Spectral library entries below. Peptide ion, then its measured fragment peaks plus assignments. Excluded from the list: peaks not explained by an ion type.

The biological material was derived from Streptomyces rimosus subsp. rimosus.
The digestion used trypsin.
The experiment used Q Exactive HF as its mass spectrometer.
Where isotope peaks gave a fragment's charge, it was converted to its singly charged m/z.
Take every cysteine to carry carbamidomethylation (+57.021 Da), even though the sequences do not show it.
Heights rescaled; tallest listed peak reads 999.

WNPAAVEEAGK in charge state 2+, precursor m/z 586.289
[
* 102.056 → 129 [imm. E]
* 129.103 → 79 [y1-H2O]
* 147.113 → 62 [y1]
* 159.092 → 502 [imm. W]
* 240.135 → 101 [PAA internal]
* 275.172 → 92 [y3]
* 284.103 → 610 [b2-NH3]
* 301.130 → 179 [b2]
* 339.203 → 65 [PAAV internal]
* 404.214 → 99 [y4]
* 493.249 → 68 [y10²⁺]
* 533.259 → 157 [y5]
* 632.327 → 103 [y6]
* 703.364 → 228 [y7]
* 774.400 → 191 [y8]
* 871.453 → 999 [y9]
]
Assignment confidence: 0.99